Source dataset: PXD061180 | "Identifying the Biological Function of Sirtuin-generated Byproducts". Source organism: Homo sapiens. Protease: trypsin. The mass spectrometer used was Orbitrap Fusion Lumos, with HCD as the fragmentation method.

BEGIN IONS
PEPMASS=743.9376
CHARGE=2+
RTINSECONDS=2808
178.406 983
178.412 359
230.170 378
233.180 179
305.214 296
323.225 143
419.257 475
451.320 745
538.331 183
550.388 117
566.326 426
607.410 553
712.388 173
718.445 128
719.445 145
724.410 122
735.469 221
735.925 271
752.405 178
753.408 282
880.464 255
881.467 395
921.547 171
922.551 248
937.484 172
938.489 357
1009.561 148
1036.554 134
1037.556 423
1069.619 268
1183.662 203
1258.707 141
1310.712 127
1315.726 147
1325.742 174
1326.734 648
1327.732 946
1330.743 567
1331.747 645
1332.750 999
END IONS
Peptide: (+304.21)-NFWQGVK(+304.21)
Confidence: almost certain
Formula: C58[13C]14H109N13[15N]4O16
Monoisotopic mass: 1485.8589 Da
Precursor mass error: +1.2 ppm
Matched intensity: 31%
Bond coverage: 6 of 6
Protein's organism: Homo sapiens
Neutral mass: 1485.861 Da
Order not fixed by the main ion series: none
Peak labels: 451.32 y1+, 607.41 y3+, 419.26 b1+, 566.33 b2+, 305.21 whole tag, 880.46 b4+, 735.47 y4+, 538.33 a2+, 752.41 b3+, 937.48 b5+, 921.55 y5+, 1036.55 b6+, 718.45 y4-NH3+, 724.41 a3+, 550.39 y2+